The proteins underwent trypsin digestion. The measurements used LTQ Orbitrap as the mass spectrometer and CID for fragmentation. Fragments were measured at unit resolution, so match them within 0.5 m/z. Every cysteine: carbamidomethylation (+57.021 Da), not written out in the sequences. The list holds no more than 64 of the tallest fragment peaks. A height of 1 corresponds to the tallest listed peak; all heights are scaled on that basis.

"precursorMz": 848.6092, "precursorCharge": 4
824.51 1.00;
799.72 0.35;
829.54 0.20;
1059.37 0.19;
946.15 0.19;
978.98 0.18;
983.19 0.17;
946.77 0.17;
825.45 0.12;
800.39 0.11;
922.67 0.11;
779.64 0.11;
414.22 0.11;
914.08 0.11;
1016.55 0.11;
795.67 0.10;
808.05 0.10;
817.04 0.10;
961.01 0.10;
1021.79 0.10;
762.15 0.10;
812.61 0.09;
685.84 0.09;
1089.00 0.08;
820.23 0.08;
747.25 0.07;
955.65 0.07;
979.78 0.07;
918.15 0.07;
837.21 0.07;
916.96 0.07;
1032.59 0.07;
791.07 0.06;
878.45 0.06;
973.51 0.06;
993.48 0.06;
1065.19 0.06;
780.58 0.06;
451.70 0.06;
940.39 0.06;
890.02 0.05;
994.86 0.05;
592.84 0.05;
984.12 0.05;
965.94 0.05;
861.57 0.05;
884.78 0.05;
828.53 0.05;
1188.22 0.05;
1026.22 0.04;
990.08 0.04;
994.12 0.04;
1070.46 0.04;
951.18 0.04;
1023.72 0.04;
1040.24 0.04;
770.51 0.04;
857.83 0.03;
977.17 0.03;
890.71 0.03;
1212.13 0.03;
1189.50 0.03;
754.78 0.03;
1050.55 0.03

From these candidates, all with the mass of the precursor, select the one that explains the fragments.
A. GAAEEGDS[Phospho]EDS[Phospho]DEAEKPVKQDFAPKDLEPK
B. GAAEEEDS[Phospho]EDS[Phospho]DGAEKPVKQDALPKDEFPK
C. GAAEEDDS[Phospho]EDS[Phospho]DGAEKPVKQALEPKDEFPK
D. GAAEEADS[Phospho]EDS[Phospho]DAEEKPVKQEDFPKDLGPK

The answer is D. Matching the b and y ions to the spectrum gives 6 for A, 6 for B, 7 for C and 16 for D.

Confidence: very high
Explained peaks: 414.22 (y4) | 1016.55 (y9) | 799.72 (y14^2) | 685.84 (y18^3) | 978.98 (y25^3) | 1021.79 (y26^3) | 940.39 (b9) | 961.01 (b26-H3PO4^3) | 922.67 (b25-H3PO4^3 or y24-H3PO4^3) | 946.77 (b18-H3PO4^2 or b17^2) | 824.51 (p-H3PO4^4)